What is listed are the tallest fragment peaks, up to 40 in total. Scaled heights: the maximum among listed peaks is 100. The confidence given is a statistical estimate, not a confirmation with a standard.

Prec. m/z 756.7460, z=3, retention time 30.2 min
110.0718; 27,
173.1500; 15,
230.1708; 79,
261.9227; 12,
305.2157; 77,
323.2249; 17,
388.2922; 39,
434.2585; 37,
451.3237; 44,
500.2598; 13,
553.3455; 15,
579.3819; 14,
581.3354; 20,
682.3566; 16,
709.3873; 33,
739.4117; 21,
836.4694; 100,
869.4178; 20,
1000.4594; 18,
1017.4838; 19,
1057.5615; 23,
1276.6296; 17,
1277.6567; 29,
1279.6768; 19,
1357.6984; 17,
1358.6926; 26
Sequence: (tmtpro)-EFQC(cam)MK(tmtpro)PC(cam)QK(tmtpro)
Match probability: 99%
Backbone bonds with an ion: 8 of 9
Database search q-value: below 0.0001
Protein's organism: Mus musculus
Precursor neutral mass: 2267.216 Da
Ions assigned:
451.3237	y1
579.3819	y2
739.4117	y3
836.4694	y4
434.2585	b1
709.3873	b3
869.4178	b4
1000.4594	b5
305.2157	intact tag

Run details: The sample was sourced from Mus musculus. Sample details: material: medial prefrontal cortex. Proteins were subjected to digestion with trypsin. Acquired on Orbitrap Fusion Lumos.